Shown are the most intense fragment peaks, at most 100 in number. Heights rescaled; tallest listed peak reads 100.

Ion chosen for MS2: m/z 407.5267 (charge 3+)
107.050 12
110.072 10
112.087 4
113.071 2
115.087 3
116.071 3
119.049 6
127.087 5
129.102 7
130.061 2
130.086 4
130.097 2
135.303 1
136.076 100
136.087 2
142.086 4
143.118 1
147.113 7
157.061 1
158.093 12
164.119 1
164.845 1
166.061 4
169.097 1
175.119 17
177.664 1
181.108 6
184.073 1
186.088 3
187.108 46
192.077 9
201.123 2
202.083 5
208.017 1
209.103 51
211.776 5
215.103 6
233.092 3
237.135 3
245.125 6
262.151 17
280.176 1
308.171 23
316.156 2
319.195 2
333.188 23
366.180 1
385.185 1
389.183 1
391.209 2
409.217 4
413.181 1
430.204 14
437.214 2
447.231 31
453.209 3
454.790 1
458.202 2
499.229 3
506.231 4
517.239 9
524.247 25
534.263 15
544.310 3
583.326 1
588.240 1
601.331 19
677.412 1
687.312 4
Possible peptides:
* AHVTDYSNASR | confident
Modifications: none; Calculated monoisotopic mass: 1219.5582 Da; Intensity explained: 68%; Bond coverage: 9 of 10; Species: Bacillus subtilis
Fragment annotation: 110.072 -> imm(H); 112.087 -> imm(R-NH3); 136.076 -> imm(Y); 158.093 -> y1-NH3+; 175.119 -> y1+; 181.108 -> a2+; 184.073 -> internal SN-H2O; 186.088 -> internal NA; 201.123 -> internal VT; 202.083 -> internal SN; 209.103 -> b2+; 237.135 -> internal HV; 245.125 -> y2-NH3+; 262.151 -> y2+; 280.176 -> a3+; 308.171 -> b3+; 333.188 -> y3+; 391.209 -> b4-H2O+; 409.217 -> b4+; 430.204 -> y4-NH3+; 447.231 -> y4+; 453.209 -> internal HVTD; 506.231 -> b5-H2O+; 517.239 -> y5-NH3+; 524.247 -> b5+; 534.263 -> y5+; 687.312 -> b6+

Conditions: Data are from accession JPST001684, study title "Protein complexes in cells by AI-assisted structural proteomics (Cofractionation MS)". The sample under study is from Bacillus subtilis subsp. subtilis str. 168. Experimental condition: strain: 168. Protease for the digest: trypsin. Recorded on Q Exactive.